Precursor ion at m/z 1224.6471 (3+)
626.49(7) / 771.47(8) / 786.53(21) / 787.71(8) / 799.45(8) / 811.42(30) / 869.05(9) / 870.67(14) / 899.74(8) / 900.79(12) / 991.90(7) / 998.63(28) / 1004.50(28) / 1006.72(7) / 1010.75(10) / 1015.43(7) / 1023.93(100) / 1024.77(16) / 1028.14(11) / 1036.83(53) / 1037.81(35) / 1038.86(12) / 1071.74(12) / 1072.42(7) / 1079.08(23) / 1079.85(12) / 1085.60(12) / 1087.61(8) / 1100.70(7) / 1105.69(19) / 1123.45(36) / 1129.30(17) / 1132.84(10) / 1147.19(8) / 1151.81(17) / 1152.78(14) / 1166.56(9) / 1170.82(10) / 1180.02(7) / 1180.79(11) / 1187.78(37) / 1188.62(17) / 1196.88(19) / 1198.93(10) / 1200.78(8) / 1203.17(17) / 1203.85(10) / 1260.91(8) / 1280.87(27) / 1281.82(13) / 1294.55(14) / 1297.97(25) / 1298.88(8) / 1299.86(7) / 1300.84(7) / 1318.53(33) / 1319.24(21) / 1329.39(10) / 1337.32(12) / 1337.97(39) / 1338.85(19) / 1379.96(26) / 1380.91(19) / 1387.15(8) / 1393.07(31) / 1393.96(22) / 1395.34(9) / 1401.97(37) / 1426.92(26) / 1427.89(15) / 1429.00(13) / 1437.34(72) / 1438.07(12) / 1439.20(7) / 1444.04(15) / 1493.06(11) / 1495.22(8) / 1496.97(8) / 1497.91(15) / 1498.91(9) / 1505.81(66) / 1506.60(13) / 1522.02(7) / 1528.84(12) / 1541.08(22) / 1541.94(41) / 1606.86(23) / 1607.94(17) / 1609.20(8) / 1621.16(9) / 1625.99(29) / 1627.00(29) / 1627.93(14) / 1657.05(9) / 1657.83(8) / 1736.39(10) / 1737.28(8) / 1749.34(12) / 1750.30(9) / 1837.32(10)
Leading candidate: SSLATMAHAQSLVEAQPN[+0.9840]VDKLVEDHLAVQSLIR
Match confidence: about even, 45%
Close rivals: SSLATMAHAQSLVEAQ[+0.9840]PNVDKLVEDHLAVQSLIR [less likely, 15%]
The doubt is over which residue is modified.
Neutral mass: 3670.919 Da
What each peak is (best match): {"y18++": 1023.93, "y26++": 1437.34, "y27++": 1505.81, "y9": 1036.83, "y24++": 1337.97, "b23-H2O++ or y21++": 1187.78, "y25++": 1401.97, "y9 iso1": 1037.81, "b25++": 1318.53, "y25-H2O++": 1393.07, "b16 iso1": 1627.00, "b16": 1625.99, "b10": 998.63, "y11": 1280.87, "b14": 1426.92, "y12": 1379.96, "b13": 1297.97, "b23++": 1196.88, "y12 iso1": 1380.91, "y31+++ or b32+++": 1129.30, "y10": 1151.81, "b27++": 1444.04, "b15": 1497.91, "b14 iso1": 1427.89, "y23++": 1294.55, "b9": 870.67, "y10 iso1": 1152.78, "y11 iso1": 1281.82, "b11": 1085.60, "b29++": 1528.84, "y13": 1493.06, "b12-H2O": 1180.79, "y14": 1621.16, "b15 iso1": 1498.91, "b13 iso1": 1298.88, "b22++": 1147.19, "b8": 799.45, "a8": 771.47, "y8": 899.74, "y18-H2O++": 1015.43}

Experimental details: Sample species: Mus musculus. Protease used: trypsin. Instrument and fragmentation method: LTQ Orbitrap Elite, CID. Fragment tolerance: 0.5 m/z.